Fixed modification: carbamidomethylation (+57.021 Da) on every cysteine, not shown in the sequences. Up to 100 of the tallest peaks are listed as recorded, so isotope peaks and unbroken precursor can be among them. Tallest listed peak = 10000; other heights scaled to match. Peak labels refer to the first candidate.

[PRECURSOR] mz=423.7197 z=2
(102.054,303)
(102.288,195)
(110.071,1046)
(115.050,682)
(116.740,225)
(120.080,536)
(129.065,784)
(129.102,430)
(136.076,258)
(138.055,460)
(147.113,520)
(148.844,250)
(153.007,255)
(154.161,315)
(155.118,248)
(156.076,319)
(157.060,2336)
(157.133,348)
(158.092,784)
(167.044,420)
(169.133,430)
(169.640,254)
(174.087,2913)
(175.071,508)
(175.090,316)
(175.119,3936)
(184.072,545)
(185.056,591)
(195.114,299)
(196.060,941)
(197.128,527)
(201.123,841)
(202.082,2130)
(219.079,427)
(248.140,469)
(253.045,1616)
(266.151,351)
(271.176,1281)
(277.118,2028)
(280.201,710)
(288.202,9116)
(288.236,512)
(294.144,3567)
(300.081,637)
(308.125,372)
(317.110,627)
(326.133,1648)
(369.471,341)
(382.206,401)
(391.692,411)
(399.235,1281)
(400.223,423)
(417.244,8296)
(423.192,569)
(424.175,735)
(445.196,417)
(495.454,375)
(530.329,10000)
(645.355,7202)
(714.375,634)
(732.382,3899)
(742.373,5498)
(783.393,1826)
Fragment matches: 102.05 = immonium E; 158.09 = y1-NH3+; 174.09 = a2+; 175.09 = a2+ isotope; 175.12 = y1+; 184.07 = b2-H2O+; 185.06 = b2-NH3+; 202.08 = b2+; 271.18 = y2-NH3+; 288.20 = y2+; 300.08 = b3-NH3+; 317.11 = b3+; 399.24 = y3-H2O+; 417.24 = y3+; 530.33 = y4+; 645.36 = y5+; 714.38 = y6-H2O+; 732.38 = y6+
Proposed peptide: NSDIELR
Assignment confidence: 80%
Next best: NSDLELR, 20%

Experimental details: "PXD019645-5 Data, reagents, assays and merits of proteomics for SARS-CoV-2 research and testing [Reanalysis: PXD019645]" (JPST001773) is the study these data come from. The protease used was trypsin. Source instrument: Orbitrap Fusion Lumos.